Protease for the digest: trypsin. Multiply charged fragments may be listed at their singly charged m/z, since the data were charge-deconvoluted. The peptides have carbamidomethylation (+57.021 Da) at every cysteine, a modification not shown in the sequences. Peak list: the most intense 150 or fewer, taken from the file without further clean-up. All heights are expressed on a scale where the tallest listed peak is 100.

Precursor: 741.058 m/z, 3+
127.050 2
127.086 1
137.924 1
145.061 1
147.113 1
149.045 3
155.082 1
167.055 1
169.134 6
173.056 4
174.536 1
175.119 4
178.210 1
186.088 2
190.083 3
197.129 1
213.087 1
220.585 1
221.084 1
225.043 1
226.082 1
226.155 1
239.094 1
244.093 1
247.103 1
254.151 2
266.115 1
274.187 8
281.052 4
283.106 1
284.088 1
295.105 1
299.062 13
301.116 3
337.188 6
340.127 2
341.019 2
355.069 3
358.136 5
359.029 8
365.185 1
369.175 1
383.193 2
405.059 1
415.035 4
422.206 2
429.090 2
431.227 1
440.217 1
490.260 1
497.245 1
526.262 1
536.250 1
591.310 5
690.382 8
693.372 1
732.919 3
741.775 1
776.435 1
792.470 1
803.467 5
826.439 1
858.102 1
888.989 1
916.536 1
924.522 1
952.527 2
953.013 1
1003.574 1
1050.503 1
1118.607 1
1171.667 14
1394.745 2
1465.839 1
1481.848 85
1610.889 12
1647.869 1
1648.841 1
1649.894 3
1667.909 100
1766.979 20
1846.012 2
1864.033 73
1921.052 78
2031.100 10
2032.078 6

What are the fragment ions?
| m/z | ion |
|---|---|
| 127.086 | int GP-CO |
| 145.061 | a2 |
| 155.082 | int GP |
| 169.134 | int PV-CO |
| 173.056 | b2 |
| 175.119 | y1 |
| 186.088 | int QG |
| 197.129 | int PV |
| 244.093 | int DQ |
| 254.151 | int GPV |
| 274.187 | y2 |
| 283.106 | b3-H2O |
| 284.088 | b3-NH3 |
| 301.116 | b3 |
| 340.127 | b4-H2O |
| 358.136 | b4 |
| 383.193 | int PVGE |
| 490.260 | y4 |
| 536.250 | b6-H2O |
| 591.310 | y5 |
| 690.382 | y6 |
| 732.919 | y14-NH3²⁺ |
| 803.467 | y7 |
| 1003.574 | y9 |
| 1050.503 | b11 |
| 1171.667 | y11 |
| 1481.848 | y14 |
| 1610.889 | y15 |
| 1649.894 | y16-H2O |
| 1667.909 | y16 |
| 1766.979 | y17 |
| 1846.012 | y18-H2O |
| 1864.033 | y18 |
| 1921.052 | y19 |
| 2031.100 | y20-H2O |
| 2032.078 | y20-NH3 |

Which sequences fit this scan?
  GDQGPVGEPGRPASIIVTSEVR | secure

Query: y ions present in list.
y1, y2, y4, y5, y6, y7, y9, y11, y14, y15, y16, y17, y18 and y19.

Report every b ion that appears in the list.
b2, b3, b4 and b11.

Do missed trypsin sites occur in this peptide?
Missed sites: 0.

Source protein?
Collagen alpha-1(IV) chain (LOC113501211, A0A7E5WD26, Trichoplusia ni), residues 230 to 251.